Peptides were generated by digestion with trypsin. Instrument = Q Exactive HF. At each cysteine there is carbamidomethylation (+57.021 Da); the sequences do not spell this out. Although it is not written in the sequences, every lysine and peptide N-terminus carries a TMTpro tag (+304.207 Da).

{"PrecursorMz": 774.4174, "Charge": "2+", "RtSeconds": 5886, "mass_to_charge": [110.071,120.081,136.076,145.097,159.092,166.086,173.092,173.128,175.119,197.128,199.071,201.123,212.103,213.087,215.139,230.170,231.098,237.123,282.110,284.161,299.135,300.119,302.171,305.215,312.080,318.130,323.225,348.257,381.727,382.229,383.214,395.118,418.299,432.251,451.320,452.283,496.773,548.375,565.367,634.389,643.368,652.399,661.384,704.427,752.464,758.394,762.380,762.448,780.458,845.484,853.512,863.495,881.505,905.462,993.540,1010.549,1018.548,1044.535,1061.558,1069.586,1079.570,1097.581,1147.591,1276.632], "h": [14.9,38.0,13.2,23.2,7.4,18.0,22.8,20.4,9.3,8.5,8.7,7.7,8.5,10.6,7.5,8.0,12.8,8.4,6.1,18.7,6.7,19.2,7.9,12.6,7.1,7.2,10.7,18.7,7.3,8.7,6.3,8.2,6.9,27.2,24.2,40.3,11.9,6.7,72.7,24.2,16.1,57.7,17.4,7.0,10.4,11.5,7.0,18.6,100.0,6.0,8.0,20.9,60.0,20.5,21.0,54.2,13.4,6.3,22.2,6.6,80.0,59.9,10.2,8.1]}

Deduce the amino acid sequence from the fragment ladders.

Precursor m/z = 774.4174, charge = 2+, neutral mass = 1546.820 Da.

b ladder as read from the N-terminus, with a proton (1.007) as the base:
b1 452.283: +451.276 = F with the terminal +304.21
b2 565.367: +113.084 = L/I
b3 652.399: +87.032 = S
b4 780.458: +128.059 = Q
b5 881.505: +101.047 = T
b6 1010.549: +129.044 = E
b7 1097.581: +87.032 = S
End of the b ladder to MH+ - H2O: 432.24 = an open gap

Result: FLSQTES[432.24 Da], incomplete where a mass is shown. I and L are not distinguished.

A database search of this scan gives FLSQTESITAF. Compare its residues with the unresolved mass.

ITAF accounts for the 432.24 gap (calc. 432.237).
Its calculated mass is 1546.820 Da, and the precursor gives 1546.820.

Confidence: 99%
Annotation:
120.081  imm(F)
145.097  TA-CO internal
166.086  y1
173.092  TA internal
173.128  LS-CO internal
197.128  IT-H2O internal
201.123  LS internal
213.087  TE-H2O internal
215.139  IT internal
231.098  TE internal
237.123  y2
284.161  SIT-H2O internal
300.119  TES-H2O internal
302.171  SIT internal
305.215  intact tag
318.130  TES internal
452.283  b1
565.367  b2
634.389  b3-H2O
652.399  b3
752.464  a4
762.448  b4-H2O
780.458  b4
853.512  a5
863.495  b5-H2O
881.505  b5
1010.549  b6
1069.586  a7
1079.570  b7-H2O
1097.581  b7